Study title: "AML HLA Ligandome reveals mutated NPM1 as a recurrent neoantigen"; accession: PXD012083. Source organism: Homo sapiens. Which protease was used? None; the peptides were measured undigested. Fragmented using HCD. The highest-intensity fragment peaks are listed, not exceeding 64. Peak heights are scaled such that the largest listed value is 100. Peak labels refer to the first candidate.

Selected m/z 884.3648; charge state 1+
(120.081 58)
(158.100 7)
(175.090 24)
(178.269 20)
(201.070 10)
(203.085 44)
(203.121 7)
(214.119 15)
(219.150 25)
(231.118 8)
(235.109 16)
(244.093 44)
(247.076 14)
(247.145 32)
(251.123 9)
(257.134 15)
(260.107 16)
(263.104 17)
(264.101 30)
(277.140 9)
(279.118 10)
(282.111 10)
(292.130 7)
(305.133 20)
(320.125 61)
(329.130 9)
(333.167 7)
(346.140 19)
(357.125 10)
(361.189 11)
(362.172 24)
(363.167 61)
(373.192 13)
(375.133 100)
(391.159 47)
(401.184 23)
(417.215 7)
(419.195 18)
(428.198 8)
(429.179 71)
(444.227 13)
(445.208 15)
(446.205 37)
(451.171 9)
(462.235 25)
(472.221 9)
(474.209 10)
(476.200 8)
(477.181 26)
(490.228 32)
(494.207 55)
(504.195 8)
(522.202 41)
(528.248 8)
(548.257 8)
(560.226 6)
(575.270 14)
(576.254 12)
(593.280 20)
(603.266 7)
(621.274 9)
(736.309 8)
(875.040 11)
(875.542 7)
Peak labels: 264.101 y2 +NM, 363.167 y3 +V, 203.085 b2 +MA, 260.107 b3 +G, 375.133 b4 +D, 522.202 b5 +F, 621.274 b6 +V, 736.309 y7-NH3, 357.125 b4-H2O, 504.195 b5-H2O, 603.266 b6-H2O, 175.090 a2, 494.207 a5, 244.093 internal-AGD, 320.125 internal-GDF, 361.189 internal-FVN, 362.172 internal-DFV, 391.159 internal-AGDF, 419.195 internal-GDFV, 120.081 imm F
Sequence: MAGDFVNM (prob. 98%)
Mods: none; Elemental formula: C37H57N9O12S2; Theoretical neutral mass: 883.3568 Da; Explained intensity: 50%; Bond coverage: 5 of 7; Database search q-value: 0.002; Protein's organism: Homo sapiens; Observed mass: 883.358 Da; Order not shown by the fragments: M1-A2, N7-M8